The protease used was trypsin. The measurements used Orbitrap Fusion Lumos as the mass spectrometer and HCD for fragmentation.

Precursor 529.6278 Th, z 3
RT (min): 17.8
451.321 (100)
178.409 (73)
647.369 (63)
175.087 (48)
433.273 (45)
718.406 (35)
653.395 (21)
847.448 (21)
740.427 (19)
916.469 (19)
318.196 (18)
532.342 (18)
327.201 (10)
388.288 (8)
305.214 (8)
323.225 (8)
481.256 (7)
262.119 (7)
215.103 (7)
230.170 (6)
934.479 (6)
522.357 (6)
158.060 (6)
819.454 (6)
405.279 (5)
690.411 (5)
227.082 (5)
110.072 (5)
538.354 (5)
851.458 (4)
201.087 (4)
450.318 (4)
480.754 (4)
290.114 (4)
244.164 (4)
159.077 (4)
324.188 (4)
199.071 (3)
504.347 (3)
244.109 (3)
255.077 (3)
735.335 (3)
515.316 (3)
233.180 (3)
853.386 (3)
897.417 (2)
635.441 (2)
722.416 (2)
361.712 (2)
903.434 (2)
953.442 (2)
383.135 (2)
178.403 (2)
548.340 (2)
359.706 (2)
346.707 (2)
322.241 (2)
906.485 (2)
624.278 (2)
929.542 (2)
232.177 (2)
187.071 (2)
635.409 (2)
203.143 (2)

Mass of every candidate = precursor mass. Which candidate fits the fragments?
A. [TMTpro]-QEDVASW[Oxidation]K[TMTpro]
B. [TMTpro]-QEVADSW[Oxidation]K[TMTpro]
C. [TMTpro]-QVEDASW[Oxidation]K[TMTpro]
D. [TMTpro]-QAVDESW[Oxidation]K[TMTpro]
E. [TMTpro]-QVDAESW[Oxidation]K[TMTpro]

E. b and y ions matched in the spectrum: 7 for A, 7 for B, 8 for C, 8 for D and 10 for E.

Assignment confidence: 90%
Ion assignments: 159.077 is internal DA-CO, 187.071 is internal DA, 201.087 is internal AE, 215.103 is internal VD, 262.119 is internal SW[Oxidation]-CO, 290.114 is internal SW[Oxidation], 305.214 is whole tag, 327.201 is y2^2, 361.712 is y3-H2O^2, 405.279 is a1, 433.273 is b1, 451.321 is y1, 504.347 is a2, 515.316 is b2-NH3, 532.342 is b2, 647.369 is b3, 653.395 is y2, 690.411 is a4, 718.406 is b4, 722.416 is y3-H2O, 740.427 is y3, 819.454 is a5, 847.448 is b5, 851.458 is y4-H2O, 906.485 is a6, 916.469 is b6-H2O, 934.479 is b6